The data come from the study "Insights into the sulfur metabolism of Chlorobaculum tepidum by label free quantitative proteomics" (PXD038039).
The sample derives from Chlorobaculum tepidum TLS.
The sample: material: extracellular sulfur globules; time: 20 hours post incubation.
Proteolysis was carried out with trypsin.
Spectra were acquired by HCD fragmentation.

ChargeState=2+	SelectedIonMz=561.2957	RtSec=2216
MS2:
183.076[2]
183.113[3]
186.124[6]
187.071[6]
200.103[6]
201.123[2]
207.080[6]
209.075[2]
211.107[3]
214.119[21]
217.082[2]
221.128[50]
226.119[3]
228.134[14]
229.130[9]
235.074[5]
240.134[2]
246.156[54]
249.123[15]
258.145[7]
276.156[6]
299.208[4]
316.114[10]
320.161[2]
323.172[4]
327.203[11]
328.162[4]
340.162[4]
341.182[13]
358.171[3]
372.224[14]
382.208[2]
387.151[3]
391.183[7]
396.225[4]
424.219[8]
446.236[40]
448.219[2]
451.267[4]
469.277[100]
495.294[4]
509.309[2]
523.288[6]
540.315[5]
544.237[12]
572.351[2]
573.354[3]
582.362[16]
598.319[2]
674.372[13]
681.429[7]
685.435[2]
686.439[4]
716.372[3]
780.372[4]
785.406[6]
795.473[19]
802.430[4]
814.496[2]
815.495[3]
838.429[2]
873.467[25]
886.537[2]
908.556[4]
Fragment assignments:
- y2 +EK, 276.156
- y3 +D, 391.183
- y6 +LGI, 674.372
- y7 +Q, 802.430
- y8 +A, 873.467
- b2 +TF, 249.123
- b3 +A, 320.161
- b4 +Q, 448.219
- y2-H2O, 258.145
- y7-NH3, 785.406
- a2, 221.128
Candidate sequences: {"TFAQLGIDEK": 0.99}
Formula: C50H80N12O17 | Monoisotopic mass: 1120.5764 Da | Source protein: dITP/XTP pyrophosphatase (CT0330, Q8KFJ6) | Organism: Chlorobaculum tepidum
Probable co-eluting peptide: GGVINVIPPQK [z=2] - b3 214.119, b4 327.203, y3 372.224, y4 469.277, b6 540.315, y5 582.362, y6 681.429, y7 795.473, y8 908.556